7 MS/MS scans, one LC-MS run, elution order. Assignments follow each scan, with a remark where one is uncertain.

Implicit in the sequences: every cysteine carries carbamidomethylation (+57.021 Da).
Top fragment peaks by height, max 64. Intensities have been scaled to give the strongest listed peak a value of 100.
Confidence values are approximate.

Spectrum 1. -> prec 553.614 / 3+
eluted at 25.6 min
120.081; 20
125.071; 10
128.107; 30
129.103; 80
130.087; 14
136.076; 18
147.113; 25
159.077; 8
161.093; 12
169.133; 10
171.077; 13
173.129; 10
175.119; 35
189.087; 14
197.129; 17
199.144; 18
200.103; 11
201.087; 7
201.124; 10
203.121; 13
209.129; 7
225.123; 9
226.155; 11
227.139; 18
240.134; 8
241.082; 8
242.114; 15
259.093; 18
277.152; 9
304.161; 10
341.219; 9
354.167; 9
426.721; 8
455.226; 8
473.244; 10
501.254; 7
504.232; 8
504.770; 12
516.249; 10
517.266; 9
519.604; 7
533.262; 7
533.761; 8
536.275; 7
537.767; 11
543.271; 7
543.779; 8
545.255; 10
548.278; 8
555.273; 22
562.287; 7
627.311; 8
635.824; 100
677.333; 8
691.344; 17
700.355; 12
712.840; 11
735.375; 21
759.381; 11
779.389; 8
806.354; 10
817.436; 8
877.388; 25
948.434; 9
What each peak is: 175.119: y1+ +R; 304.161: y2+ +E; 473.244: y8++; 537.767: y9++ +E; 635.824: y11++ +PV; 735.375: y13++ +AQ; 189.087: b2+ +TS; 627.311: y11-NH3++; 691.344: y12-NH3++; 171.077: b2-H2O+; 242.114: b3-H2O+; 161.093: a2+
Peptide call: TSAQPVEGAVEERER selected as M+1
Confidence: good
Calculated monoisotopic mass: 1656.8067 Da; Backbone bonds with an ion: 6 of 14; From protein: Regulating synaptic membrane exocytosis protein 1 (RIMS1, Q86UR5); Position in protein: 296-310; Precursor neutral mass: 1657.820 Da (M+1 peak); Residues the ladder does not order: T1-S2, A3-Q4, P5-V6, G8-R13

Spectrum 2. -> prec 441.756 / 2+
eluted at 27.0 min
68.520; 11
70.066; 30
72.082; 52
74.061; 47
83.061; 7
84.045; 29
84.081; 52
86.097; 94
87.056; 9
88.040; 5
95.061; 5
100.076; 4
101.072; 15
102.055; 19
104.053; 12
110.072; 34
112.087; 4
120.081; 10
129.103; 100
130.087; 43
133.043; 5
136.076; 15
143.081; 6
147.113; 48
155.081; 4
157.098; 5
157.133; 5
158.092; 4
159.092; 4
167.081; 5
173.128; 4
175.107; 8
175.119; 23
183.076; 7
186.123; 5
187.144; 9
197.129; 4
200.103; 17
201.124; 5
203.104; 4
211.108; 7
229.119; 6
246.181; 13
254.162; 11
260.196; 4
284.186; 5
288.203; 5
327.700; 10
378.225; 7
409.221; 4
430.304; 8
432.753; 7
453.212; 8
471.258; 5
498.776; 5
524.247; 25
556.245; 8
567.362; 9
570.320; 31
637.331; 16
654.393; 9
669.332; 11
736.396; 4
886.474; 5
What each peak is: 147.113: y1+ +K; 246.181: y2+ +V; 430.304: y4+ +AI; 567.362: y5+ +H; 284.186: y5++; 654.393: y6+ +S; 327.700: y6++; 378.225: y7++ +T; 229.119: b2+ +[Formyl]-VT; 453.212: b4+ +SH; 524.247: b5+ +A; 637.331: b6+ +I; 736.396: b7+ +V; 129.103: y1-H2O+; 130.087: y1-NH3+; 211.108: b2-H2O+; 100.076: a1+; 201.124: a2+; 432.753: precursor-H2O++; 409.221: int(SHAI); 72.082: V immonium; 74.061: T immonium; 84.081: K-NH3 immonium; 86.097: L/I immonium; 110.072: H immonium
Peptide call: [Formyl]-VTSHAIVK
Confidence: good
Calculated monoisotopic mass: 881.4971 Da; Backbone bonds with an ion: 7 of 7; Precursor neutral mass: 881.497 Da; Residues the ladder does not order: none

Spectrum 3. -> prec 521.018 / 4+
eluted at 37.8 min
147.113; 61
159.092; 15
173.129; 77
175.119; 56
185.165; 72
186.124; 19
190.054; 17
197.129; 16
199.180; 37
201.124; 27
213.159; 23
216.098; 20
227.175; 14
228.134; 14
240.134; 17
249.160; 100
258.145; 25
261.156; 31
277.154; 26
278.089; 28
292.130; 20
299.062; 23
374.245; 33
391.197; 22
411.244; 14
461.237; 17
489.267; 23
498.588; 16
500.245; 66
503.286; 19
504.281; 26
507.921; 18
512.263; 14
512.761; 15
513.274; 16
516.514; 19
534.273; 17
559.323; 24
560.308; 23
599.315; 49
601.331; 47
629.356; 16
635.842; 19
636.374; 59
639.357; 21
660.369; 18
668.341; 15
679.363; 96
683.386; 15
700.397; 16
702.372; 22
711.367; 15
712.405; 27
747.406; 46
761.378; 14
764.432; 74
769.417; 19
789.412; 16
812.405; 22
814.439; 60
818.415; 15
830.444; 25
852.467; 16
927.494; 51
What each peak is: 147.113: y1+ +K; 461.237: y4+ +EGQ; 560.308: y5+ +V; 812.405: y7+ +N[Deamidated]H; 500.245: b4+; 599.315: b5+ +V; 712.405: b6+ +L; 769.417: b7+ +G; 761.378: b13++; 507.921: b13+++; 258.145: y2-NH3+; 679.363: y6-H2O+; 516.514: precursor-H2O++++; 159.092: W immonium
Peptide call: RVEDVLGKGWEN[Deamidated]HVEGQK
Confidence: good
Calculated monoisotopic mass: 2080.0338 Da; Backbone bonds with an ion: 8 of 17; Precursor neutral mass: 2080.043 Da; Residues the ladder does not order: R1-D4, K8-E11, N12-H13, E15-Q17

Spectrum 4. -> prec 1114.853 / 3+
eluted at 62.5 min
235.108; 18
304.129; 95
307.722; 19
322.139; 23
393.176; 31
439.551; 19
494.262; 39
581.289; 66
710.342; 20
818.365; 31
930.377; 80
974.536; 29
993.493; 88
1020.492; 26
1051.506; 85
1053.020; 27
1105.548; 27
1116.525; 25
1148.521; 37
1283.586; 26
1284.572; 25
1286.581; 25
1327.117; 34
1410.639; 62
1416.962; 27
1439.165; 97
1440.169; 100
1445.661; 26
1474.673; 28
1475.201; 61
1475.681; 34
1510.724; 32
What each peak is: 494.262: y4+; 581.289: y5+ +S; 710.342: y6+ +E; 993.493: y9+ +PSV; 1051.506: y17++; 1410.639: y24++; 1439.165: y25++ +G; 1474.673: y26++ +A; 322.139: b3+ +ASY; 393.176: b4+ +A; 304.129: b3-H2O+; 235.108: int(YA)
Peptide call: ASYAAGPASNYADPYRQLQYCPSVESPYSK selected as M+2
Confidence: good
Calculated monoisotopic mass: 3339.5143 Da; Backbone bonds with an ion: 9 of 29; From protein: Catenin delta-2 (CTNND2, Q9UQB3); Position in protein: 489-518; Precursor neutral mass: 3341.537 Da (M+2 peak); Residues the ladder does not order: A1-Y3, P7-D13, P14-C21, P22-V24, P27-K30

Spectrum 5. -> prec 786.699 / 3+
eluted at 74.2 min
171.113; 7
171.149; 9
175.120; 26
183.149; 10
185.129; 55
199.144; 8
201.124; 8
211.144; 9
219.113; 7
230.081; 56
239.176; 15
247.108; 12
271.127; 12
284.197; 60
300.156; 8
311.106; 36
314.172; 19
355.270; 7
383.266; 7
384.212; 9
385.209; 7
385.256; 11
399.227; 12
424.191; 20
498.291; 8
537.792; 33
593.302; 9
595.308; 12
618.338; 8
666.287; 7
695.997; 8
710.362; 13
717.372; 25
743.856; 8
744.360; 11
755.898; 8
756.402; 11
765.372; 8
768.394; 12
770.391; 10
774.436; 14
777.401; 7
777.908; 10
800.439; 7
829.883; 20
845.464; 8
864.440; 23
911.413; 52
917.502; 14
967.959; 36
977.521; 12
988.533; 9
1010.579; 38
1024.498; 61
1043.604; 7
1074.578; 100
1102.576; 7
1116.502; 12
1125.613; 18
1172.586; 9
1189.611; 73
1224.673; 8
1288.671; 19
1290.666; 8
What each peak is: 175.120: y1+ +R; 710.362: y5+; 1116.502: y8+ +SW[Dioxidation]T; 743.856: y11++ +RVD; 829.883: y13++ +GD; 911.413: y14++ +Y; 967.959: y15++ +L; 1024.498: y16++ +L; 311.106: b2+ +YM[Oxidation]; 424.191: b3+ +L; 247.108: b2-CH4SO+; 765.372: precursor-CH4SO+++; 744.360: y11++ iso1
Peptide call: YM[Oxidation]LLYGDRVDSW[Dioxidation]TPFYQR
Confidence: speculative
Precursor neutral mass: 2357.075 Da

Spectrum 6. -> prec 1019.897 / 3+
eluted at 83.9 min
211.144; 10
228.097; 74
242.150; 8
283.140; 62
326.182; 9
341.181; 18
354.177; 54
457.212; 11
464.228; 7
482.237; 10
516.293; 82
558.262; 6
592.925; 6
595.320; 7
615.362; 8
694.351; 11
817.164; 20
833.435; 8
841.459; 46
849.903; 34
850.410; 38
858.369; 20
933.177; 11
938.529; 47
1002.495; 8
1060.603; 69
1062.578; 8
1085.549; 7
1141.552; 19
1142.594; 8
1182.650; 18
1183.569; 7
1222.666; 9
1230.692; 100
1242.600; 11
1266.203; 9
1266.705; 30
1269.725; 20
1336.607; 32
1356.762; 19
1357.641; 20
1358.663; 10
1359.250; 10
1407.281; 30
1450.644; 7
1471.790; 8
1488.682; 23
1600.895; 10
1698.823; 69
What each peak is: 464.228: y4+; 833.435: y7+ +QQI; 1269.725: y11+; 1356.762: y12+ +S; 1471.790: y13+ +D; 1060.603: y20++; 1230.692: y24++; 1266.203: y25++ +A; 1407.281: y28++ +PGQ; 242.150: b3+ +GAI; 595.320: b7+; 841.459: b19-NH3++; 283.140: int(PGQ); 341.181: int(PGSV); 354.177: int(PGQA); 1266.705: y25++ iso1
Peptide call: GAIPGQAPGSVPGPGLVKDSPLLLQQISAMR selected as M+3
Confidence: good
Calculated monoisotopic mass: 3053.6696 Da; Backbone bonds with an ion: 9 of 30; From protein: Dynactin subunit 1 (DCTN1, Q14203); Position in protein: 1071-1101; Precursor neutral mass: 3056.669 Da (M+3 peak); Residues the ladder does not order: G1-I3, P4-Q6, P8-V11, P12-K18, P21-L24, Q25-I27, S28-R31

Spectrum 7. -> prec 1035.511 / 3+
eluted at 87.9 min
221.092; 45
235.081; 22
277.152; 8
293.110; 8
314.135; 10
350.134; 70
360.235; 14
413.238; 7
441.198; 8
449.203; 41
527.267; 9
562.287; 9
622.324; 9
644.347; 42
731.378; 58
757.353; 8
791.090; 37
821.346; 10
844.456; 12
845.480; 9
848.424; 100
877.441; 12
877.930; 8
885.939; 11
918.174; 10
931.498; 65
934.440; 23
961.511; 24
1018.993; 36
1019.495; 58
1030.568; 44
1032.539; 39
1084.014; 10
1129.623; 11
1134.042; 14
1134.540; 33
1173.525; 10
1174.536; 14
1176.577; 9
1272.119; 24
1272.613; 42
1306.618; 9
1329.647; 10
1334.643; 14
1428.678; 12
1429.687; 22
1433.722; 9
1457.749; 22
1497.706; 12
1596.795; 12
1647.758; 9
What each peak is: 644.347: y6+; 731.378: y7+ +S; 844.456: y8+ +L; 931.498: y9+ +S; 1030.568: y10+ +V; 1129.623: y11+ +V; 1457.749: y14+ +PAC; 885.939: y17++ +PDT; 821.346: b8+; 934.440: b9+ +L; 1176.577: b11+ +LE; 1334.643: b13+ +GT; 1647.758: b16+ +PDT; 1272.613: y12-NH3+; 877.441: y17-NH3++; 314.135: int(TPD); 413.238: int(LLEG); 527.267: int(PACVV)
Peptide call: MGVEAVM[Dioxidation]ALLEGTPDTPACVVSLSGNQAVR
Confidence: speculative
Precursor neutral mass: 3103.511 Da

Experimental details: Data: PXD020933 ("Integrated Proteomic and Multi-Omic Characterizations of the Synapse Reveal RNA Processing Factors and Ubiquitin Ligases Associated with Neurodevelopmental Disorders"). Species in the dataset: Homo sapiens and Mus musculus. The study maps the composition of the excitatory synapse by proteomics of postsynaptic density (PSD) preparations from human iPSC-derived induced neurons and third-trimester fetal human cortex. It also maps the interactors of the neurodevelopmental disorder proteins CUL3 and DDX3X by immunoprecipitation from adult mouse cortex, with IgG as control. PSD fractionation (sucrose/Triton/deoxycholate) or antibody immunoprecipitation from cortex lysate; SDS-PAGE, gel slices trypsin-digested, peptides extracted, stage-tip desalting; nanoLC (EASY-nLC1200) on Q Exactive Plus Orbitrap. Sample details: strain: hiPSC-derived induced neurons; material: induced neurons; time: 3 weeks; extract: postsynaptic density fraction. Peptides were generated by digestion with trypsin. Fragmentation used: HCD.